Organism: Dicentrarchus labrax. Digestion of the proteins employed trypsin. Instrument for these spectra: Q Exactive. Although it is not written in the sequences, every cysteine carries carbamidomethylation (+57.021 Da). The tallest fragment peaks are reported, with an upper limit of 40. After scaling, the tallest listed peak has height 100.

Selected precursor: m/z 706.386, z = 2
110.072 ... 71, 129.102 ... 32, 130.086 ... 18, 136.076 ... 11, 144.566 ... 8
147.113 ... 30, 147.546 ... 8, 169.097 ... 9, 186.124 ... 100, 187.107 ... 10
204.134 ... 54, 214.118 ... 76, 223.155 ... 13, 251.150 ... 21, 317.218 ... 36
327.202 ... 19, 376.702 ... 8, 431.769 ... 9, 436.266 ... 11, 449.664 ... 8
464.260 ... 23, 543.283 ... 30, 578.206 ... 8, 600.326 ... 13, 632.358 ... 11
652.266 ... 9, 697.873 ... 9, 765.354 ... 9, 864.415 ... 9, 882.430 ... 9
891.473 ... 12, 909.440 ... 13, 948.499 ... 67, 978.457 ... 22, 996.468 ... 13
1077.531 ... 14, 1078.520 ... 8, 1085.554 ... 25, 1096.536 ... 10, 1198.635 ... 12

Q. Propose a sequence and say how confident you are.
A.
1) NVLHGSTAESVLGK - 90%

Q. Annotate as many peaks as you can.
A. 110.072 = H immonium, 129.102 = y1-H2O+, 130.086 = y1-NH3+, 147.113 = y1+, 186.124 = a2+, 187.107 = y2-NH3+, 204.134 = y2+, 214.118 = b2+, 223.155 = LH-CO internal, 251.150 = LH internal, 317.218 = y3+, 327.202 = b3+, 436.266 = a4+, 464.260 = b4+, 543.283 = y11++, 632.358 = y6+, 697.873 = p-NH3++, 891.473 = y9+, 909.440 = b9+, 948.499 = y10+, 978.457 = b10-H2O+, 996.468 = b10+, 1077.531 = b11-H2O+, 1078.520 = b11-NH3+, 1085.554 = y11+, 1198.635 = y12+